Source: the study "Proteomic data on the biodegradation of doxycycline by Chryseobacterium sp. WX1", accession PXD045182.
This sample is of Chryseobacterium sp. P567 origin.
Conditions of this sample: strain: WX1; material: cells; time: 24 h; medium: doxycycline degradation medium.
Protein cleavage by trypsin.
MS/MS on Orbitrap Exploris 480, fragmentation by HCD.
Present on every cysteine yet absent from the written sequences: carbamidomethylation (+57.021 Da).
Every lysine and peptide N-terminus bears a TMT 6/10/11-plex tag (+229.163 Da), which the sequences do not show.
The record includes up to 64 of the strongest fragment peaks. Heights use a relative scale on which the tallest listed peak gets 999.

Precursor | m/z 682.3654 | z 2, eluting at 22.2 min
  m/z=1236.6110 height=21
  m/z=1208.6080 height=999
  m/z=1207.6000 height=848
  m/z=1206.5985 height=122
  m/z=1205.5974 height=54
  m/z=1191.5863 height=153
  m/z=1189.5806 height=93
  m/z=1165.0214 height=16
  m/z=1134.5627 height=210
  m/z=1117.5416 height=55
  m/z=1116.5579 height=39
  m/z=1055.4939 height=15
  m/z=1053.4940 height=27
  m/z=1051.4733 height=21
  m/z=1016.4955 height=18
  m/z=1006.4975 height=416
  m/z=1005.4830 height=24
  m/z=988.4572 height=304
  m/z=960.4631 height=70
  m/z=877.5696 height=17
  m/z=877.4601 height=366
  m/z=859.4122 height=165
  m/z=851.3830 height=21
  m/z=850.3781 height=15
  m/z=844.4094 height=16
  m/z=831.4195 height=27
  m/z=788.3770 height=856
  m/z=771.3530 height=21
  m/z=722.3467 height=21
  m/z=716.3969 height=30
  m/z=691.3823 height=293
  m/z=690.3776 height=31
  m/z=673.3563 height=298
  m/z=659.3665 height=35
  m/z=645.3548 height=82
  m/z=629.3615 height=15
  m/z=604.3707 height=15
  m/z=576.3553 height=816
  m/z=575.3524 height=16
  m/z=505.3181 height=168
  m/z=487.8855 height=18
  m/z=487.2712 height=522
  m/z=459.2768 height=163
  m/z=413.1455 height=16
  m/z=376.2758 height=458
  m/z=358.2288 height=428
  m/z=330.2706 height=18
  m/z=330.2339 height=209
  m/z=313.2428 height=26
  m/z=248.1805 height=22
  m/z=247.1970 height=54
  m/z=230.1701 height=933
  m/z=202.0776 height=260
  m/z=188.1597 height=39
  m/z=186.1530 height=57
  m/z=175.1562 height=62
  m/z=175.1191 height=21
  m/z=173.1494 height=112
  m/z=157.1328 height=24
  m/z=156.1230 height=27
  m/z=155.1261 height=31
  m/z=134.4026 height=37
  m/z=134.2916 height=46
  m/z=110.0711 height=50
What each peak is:
- 376.2758: y1
- 505.3181: y2
- 576.3553: y3
- 691.3823: y4
- 877.4601: y5
- 1006.4975: y6
- 358.2288: b1
- 487.2712: b2
- 673.3563: b3
- 788.3770: b4
- 859.4122: b5
- 988.4572: b6
- 771.3530: b4-NH3
- 330.2339: a1
- 459.2768: a2
- 645.3548: a3
- 831.4195: a5
- 960.4631: a6
- 230.1701: intact tag
Suggested sequence: QEWDAEK (firm, 99%)
Modifications: only the fixed ones
Monoisotopic mass: 1362.7185 Da
Matched intensity: 63%
Protein match: Cytochrome c oxidase accessory protein CcoG (ccoG, A0AAD1DX53)